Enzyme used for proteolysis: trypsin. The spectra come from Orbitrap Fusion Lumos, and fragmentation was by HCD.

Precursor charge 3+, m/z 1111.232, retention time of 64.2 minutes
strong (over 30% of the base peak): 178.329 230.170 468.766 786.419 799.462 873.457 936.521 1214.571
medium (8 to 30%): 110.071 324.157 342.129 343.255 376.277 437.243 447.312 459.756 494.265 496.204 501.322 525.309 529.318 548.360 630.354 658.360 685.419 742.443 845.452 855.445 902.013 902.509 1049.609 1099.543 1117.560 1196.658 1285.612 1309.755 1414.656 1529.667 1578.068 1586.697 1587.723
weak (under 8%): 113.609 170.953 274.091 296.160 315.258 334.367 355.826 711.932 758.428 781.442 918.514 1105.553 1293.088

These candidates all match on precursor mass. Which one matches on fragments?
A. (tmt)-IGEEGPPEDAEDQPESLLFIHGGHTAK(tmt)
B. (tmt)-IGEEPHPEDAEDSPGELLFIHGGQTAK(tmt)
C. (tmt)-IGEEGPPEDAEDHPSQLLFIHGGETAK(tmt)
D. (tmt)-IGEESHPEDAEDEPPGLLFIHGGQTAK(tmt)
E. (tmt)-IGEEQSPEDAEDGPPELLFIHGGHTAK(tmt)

E, namely (tmt)-IGEEQSPEDAEDGPPELLFIHGGHTAK(tmt). Matched ions (b and y): 16 for A, 6 for B, 6 for C, 6 for D and 25 for E.

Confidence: 99%
Ion assignments:
mz,ion
799.462,y6
936.521,y7
873.457,b6
786.419,b5
468.766,y7^2+
1214.571,b9
230.170,tag ion
1049.609,y8
742.443,y5
1196.658,y9
902.509,y15^2+ isotope
548.360,y3
1529.667,b12
1586.697,b13
376.277,y1
447.312,y2
658.360,b4
1099.543,b8
324.157,internal PPE
110.071,Imm-H
1414.656,b11
529.318,b3
902.013,y15^2+
342.129,internal PED
1285.612,b10
343.255,b1
437.243,internal PPEL
1309.755,y10
845.452,a6
685.419,y4
525.309,y8^2+
855.445,b6-H2O
459.756,y7-H2O^2+
501.322,a3
1105.553,prec-NH3^3+
711.932,y11^2+
781.442,y6-H2O
918.514,y7-H2O
315.258,a1
758.428,a5